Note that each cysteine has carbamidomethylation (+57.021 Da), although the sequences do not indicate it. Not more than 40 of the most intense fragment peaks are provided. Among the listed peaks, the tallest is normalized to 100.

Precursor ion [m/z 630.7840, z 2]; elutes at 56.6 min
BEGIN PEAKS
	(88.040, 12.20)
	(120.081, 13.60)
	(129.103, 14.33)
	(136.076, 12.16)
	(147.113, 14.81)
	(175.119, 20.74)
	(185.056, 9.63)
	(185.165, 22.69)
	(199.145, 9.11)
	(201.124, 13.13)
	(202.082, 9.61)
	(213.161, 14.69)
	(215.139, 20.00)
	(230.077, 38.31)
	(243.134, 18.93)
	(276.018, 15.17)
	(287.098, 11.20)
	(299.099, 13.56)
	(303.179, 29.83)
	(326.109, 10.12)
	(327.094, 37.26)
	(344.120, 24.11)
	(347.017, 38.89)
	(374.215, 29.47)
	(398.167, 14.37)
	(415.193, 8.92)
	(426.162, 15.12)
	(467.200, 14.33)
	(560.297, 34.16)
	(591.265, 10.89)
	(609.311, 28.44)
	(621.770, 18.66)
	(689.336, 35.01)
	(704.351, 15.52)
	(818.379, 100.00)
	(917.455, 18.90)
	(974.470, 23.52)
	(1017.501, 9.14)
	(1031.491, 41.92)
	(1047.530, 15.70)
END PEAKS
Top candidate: DNGGVEEWAGAR [0.99]
Formula: C52H77N17O20
Monoisotopic mass: 1259.5531 Da
Mass error: +0.3 ppm
Intensity explained: 57%
Backbone bonds with an ion: 9 of 11
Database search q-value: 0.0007
Protein match: Uncharacterized protein (WBGene00117036, A0A2A6CP70)
Species: Pristionchus pacificus
Order taken from the database: D1-N2, G10-A11
Peak labels: 88.040: a1 | 175.119: y1 | 202.082: a2 | 230.077: b2 | 287.098: b3 | 303.179: y3 | 326.109: b4-18 | 327.094: b4-17 | 344.120: b4 | 374.215: y4 | 426.162: b5-17 | 560.297: y5 | 689.336: y6 | 818.379: y7 | 917.455: y8 | 974.470: y9 | 1031.491: y10

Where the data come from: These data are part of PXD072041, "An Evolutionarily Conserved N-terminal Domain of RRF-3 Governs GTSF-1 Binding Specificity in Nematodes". Species in the dataset: Caenorhabditis briggsae and Pristionchus pacificus. Conditions of this sample: material: whole animals (gravid adults); genotype: wild type; treatment: IgG control (rabbit IgG); time: adult; extract: immunoprecipitation. The protein sample was treated with trypsin for digestion. Tandem mass spectra were obtained on Q Exactive Plus by means of HCD fragmentation.